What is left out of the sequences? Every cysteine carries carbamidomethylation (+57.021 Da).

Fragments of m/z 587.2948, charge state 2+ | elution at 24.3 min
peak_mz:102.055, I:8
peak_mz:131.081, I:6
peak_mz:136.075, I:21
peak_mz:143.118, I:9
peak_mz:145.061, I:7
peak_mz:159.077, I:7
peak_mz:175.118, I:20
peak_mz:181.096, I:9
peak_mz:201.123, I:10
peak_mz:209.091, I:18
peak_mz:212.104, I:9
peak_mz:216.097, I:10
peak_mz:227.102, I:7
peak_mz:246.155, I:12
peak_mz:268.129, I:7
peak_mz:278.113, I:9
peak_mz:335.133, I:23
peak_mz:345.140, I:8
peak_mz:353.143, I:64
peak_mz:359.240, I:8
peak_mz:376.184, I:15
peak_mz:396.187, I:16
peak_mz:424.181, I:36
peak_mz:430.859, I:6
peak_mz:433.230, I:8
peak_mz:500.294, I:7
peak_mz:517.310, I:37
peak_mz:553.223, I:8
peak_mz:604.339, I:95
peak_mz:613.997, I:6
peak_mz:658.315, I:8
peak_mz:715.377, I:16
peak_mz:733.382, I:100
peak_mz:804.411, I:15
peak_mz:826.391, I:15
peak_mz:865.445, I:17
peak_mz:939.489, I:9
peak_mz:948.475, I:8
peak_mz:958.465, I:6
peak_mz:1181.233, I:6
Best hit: QPSGAESGTLAR
Estimated probability: 0.99
Modifications: none; Elemental formula: C47H80N16O19; Calculated monoisotopic mass: 1172.5786 Da; Error: -3.0 ppm; Explained intensity: 68%; Observed mass: 1172.575 Da; Order not fixed by the main ion series: Q1-P2, S3-G4, G8-T9
Fragment matches: 175.12 -> y1; 246.16 -> y2; 359.24 -> y3; 517.31 -> y5; 604.34 -> y6; 733.38 -> y7; 804.41 -> y8; 948.48 -> y10; 715.38 -> y7-H2O; 209.09 -> b2-NH3; 353.14 -> b4-NH3; 424.18 -> b5-NH3; 553.22 -> b6-NH3; 131.08 -> internal GT-CO; 145.06 -> internal SG; 159.08 -> internal GT; 216.10 -> internal SGA; 345.14 -> internal SGAE; 102.06 -> immonium E

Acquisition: Conditions of this sample: run type: standard. Method used for fragmentation: HCD. Material: synthetic peptides.